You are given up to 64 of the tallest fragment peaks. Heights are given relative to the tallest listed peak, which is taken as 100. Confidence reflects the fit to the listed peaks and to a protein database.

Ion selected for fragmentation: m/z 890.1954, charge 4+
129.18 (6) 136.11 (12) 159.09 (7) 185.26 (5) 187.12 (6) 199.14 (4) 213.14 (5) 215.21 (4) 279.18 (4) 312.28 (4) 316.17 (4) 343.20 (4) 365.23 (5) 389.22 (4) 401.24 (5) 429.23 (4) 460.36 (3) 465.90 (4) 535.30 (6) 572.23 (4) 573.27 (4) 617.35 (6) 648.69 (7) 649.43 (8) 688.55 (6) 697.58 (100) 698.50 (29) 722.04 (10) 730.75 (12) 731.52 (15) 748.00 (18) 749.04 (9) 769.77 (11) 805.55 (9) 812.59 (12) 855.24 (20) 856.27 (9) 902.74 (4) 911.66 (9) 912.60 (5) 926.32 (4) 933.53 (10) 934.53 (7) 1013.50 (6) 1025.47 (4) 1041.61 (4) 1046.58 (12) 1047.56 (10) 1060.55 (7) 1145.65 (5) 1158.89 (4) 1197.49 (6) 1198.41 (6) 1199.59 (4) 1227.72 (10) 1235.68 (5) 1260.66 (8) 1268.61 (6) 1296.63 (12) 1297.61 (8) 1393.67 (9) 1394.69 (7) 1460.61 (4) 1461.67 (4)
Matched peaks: immonium Y (136.11), immonium W (159.09), y3(2+) (187.12), b3 (389.22), y4 (460.36), y13(2+) (697.58), b12-18(2+) (722.04), b12(2+) (730.75), y14(2+) (748.00), y15(2+) (805.55), b13(2+) (812.59), y16(2+) (855.24), y17(2+) (911.66), y9 (1041.61), b8 (1060.55), y12 (1296.63), y12 isotope (1297.61), y13 (1393.67), y13 isotope (1394.69), b12 (1460.61), b12 isotope (1461.67)
Suggested sequence: QFLRDVDWGEVDYLIVDTPPGTSDEHLSVVR (0.99)
Mods: none; Calculated mass: 3556.7474 Da; Precursor error: +1.4 ppm; Intensity explained: 49%; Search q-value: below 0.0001; Protein match: Cytosolic Fe-S cluster assembly factor NUBP1 (NUBP1, P53384); Position in protein: 155-185; Precursor neutral mass: 3556.752 Da

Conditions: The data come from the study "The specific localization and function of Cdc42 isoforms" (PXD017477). Source species: Homo sapiens. The study asks whether the two splice isoforms of CDC42, the ubiquitous (CDC42u) and the brain isoform (CDC42b), bind different partners. GFP-tagged constitutively active forms of each isoform, and a GFP-only control, were expressed in HEK cells and pulled down with GFP-Trap beads. Co-precipitated proteins were identified by LC-MS/MS with 4 replicates per condition. Proteins were proteolysed with trypsin. The mass spectrometer used was Orbitrap Fusion, with HCD as the fragmentation method. Fragments were measured at unit resolution, so match them within 0.5 m/z.